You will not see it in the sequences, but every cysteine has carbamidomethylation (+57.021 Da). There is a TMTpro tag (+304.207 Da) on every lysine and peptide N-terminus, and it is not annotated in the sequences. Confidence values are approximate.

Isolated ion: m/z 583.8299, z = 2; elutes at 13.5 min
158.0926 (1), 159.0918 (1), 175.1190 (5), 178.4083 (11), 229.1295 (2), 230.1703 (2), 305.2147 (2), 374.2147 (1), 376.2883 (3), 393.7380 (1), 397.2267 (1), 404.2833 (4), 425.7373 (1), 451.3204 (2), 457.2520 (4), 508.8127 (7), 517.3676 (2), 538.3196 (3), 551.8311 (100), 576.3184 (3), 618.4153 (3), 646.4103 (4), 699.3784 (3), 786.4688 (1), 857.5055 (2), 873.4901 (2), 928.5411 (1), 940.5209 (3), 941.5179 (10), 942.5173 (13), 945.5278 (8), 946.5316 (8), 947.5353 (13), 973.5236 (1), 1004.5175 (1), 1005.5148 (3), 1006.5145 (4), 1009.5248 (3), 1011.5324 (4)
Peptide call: VLEM[Oxidation]GAAR, 80%
Neutral mass: 1165.645 Da
Fragment ions: y1 at 175.1190, y4 at 374.2147, b1 at 404.2833, b2 at 517.3676, b3 at 646.4103, y1-17 at 158.0926, y2-17 at 229.1295, y5-64 at 457.2520, y7-64 at 699.3784, b5-64 at 786.4688, b6-64 at 857.5055, b7-64 at 928.5411, a1 at 376.2883, a3 at 618.4153, precursor-64^2 at 551.8311, whole tag at 305.2147

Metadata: The biological material was derived from Homo sapiens. For digestion, trypsin was used. Precursors were fragmented using HCD; instrument: Orbitrap Fusion Lumos.